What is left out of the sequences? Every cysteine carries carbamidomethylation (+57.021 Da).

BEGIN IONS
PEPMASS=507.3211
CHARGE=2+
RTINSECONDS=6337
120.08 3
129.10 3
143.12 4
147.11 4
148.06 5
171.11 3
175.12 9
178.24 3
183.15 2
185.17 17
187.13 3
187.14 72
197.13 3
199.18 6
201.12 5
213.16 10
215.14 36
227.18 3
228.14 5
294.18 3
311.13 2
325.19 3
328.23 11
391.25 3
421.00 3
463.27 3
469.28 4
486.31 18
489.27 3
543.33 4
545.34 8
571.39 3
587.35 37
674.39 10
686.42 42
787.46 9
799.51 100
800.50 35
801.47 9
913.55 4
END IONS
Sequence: TILVTPLTR - 99%
Mods: none
Chemical formula: C46H84N12O13
Theoretical neutral mass: 1012.6281 Da
Mass error: -0.4 ppm
Intensity explained: 74%
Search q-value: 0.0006
Source protein: Intron-binding protein aquarius (emb-4, Q9U1Q7)
Position in protein: 781-789
Taxon: Caenorhabditis elegans
Neutral mass: 1012.628 Da
Order not fixed by the main ion series: T1-I2, P6-T8
Fragment ions: y1 at 175.12, internal-LV-CO at 185.17, a2 at 187.14, b2-H2O at 197.13, internal-IL-CO at 199.18, internal-VT at 201.12, internal-LV at 213.16, b2 at 215.14, internal-IL at 227.18, y5++ at 294.18, b3 at 328.23, y7-H2O++ at 391.25, y4-NH3 at 469.28, y4 at 486.31, y5 at 587.35, y6 at 686.42, y7 at 799.51

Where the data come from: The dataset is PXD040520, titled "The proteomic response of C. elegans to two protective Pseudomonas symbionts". Sample organism: Caenorhabditis elegans. Sample conditions: material: whole body; genotype: wild type; treatment: Pseudomonas lurida MYb11; time: 12 h post L4 (young adult); medium: peptone-free medium plates. The digestion used trypsin. Data were collected with HCD fragmentation on Orbitrap Fusion Lumos.